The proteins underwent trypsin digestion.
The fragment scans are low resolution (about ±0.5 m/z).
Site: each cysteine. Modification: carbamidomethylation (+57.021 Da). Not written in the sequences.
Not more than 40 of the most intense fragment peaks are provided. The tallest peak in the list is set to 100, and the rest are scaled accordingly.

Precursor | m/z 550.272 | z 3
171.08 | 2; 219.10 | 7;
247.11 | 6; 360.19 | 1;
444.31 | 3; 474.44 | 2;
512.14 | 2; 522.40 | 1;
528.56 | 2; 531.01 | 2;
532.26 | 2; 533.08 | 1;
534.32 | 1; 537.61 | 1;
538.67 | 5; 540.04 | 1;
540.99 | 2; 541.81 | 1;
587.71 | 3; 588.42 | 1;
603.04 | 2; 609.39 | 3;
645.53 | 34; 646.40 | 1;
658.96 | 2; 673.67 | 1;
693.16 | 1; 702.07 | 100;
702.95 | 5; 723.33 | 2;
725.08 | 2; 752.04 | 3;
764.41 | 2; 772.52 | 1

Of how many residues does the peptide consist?
Peptide length = 14 residues.

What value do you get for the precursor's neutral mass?
First m/z − 1.00728, then × 3: 1647.794 Da.

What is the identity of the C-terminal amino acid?
Lysine, K.

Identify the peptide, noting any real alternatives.
DMLDNINCLLDGKK
Confidence: confident
Next best: none found

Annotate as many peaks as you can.
- a2, 219.10
- b2, 247.11
- y9++, 531.01
- y10++, 587.71
- y11++, 645.53
- y12++, 702.07
- b13++, 752.04

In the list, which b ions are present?
b2 and b13.

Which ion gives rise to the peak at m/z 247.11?
The peak at m/z 247.11 comes from b2, that is, the first 2 residues (DM), charge 1+.

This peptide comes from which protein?
JmjC domain-containing protein (A0A8W8I7D1), residues 205 to 218; the same sequence is also encoded elsewhere (other genes: 2).